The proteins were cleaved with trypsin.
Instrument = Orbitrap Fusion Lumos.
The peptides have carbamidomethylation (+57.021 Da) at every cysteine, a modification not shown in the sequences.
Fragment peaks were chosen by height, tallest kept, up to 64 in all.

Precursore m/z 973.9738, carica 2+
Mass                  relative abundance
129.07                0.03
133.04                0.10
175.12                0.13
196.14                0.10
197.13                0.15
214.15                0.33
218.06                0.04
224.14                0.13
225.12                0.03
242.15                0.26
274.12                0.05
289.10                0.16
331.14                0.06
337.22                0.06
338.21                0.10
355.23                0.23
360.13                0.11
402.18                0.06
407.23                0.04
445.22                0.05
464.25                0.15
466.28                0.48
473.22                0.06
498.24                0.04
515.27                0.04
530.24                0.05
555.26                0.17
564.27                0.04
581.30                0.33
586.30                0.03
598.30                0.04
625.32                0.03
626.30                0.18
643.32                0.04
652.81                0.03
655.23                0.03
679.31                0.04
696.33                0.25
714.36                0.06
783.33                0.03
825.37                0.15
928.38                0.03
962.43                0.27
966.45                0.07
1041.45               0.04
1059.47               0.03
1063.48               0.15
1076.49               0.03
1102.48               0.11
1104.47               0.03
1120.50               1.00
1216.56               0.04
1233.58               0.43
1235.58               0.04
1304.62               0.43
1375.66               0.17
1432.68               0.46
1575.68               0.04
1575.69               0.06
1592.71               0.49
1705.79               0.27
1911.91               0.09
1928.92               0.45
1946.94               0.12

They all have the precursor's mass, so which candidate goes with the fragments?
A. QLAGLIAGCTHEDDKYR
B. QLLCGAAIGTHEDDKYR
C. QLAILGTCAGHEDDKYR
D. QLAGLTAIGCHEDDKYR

QLLCGAAIGTHEDDKYR, choice B.

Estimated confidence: near certain
Matched peaks: {"175.12": "y1", "466.28": "y3", "581.30": "y4", "696.33": "y5", "825.37": "y6", "962.43": "y7", "1063.48": "y8", "1120.50": "y9", "1233.58": "y10", "1304.62": "y11", "652.81": "y11^2", "1375.66": "y12", "1432.68": "y13", "1592.71": "y14", "1705.79": "y15", "242.15": "b2", "355.23": "b3", "515.27": "b4", "643.32": "b6", "714.36": "b7", "564.27": "y4-17", "679.31": "y5-17", "1102.48": "y9-18", "1216.56": "y10-17", "1575.68": "y14-17", "224.14": "b2-18", "225.12": "b2-17", "337.22": "b3-18", "498.24": "b4-17", "555.26": "b5-17", "626.30": "b6-17", "214.15": "a2", "1946.94": "precursor", "129.07": "GA internal", "218.06": "CG internal", "274.12": "LC internal", "289.10": "CGA internal", "331.14": "LCG internal", "360.13": "CGAA internal", "402.18": "LCGA internal", "133.04": "Imm-C(cam)"}